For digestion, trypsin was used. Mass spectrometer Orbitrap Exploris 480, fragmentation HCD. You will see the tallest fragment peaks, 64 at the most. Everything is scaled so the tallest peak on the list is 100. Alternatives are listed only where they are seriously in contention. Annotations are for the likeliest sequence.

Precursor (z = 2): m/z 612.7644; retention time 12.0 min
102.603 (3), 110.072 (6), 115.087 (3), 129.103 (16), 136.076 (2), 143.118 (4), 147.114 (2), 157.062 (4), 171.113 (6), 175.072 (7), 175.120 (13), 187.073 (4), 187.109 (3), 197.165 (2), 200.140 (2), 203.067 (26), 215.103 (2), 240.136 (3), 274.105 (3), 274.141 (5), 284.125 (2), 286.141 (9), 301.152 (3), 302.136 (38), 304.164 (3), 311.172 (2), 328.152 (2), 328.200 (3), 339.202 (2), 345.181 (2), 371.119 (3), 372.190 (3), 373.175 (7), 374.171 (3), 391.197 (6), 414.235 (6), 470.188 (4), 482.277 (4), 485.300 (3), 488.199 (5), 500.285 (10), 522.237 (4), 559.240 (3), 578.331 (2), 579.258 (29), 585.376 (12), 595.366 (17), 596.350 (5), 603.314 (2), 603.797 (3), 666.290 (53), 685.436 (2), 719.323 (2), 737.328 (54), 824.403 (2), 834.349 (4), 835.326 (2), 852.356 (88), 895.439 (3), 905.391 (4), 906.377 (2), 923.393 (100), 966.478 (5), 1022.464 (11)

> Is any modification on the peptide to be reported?
Negative.

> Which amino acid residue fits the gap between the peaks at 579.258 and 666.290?
Between the peaks lies a gap of 87.032, matching serine (S), for which the residue mass is 87.032.

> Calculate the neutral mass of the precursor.
Result 1223.514 Da; calc: (m/z − 1.00728) × 2.

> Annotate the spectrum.
143.12  int VA-CO
171.11  int VA
175.07  a2
175.12  y1
187.07  int AD
187.11  int DV-CO
203.07  b2
215.10  int DV
274.11  int DAS
274.14  a3
284.13  b3-H2O
286.14  int DVA
302.14  b3
304.16  y2
345.18  a4
373.18  b4
374.17  y3-NH3
391.20  y3
470.19  b5-H2O
488.20  b5
522.24  y4
559.24  b6
579.26  y5
666.29  y6
719.32  y7-H2O
737.33  y7
834.35  y8-H2O
835.33  y8-NH3
852.36  y8
905.39  y9-H2O
923.39  y9
1022.46  y10

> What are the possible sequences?
SDVADASGMSER
Confidence: very strong
Also possible: none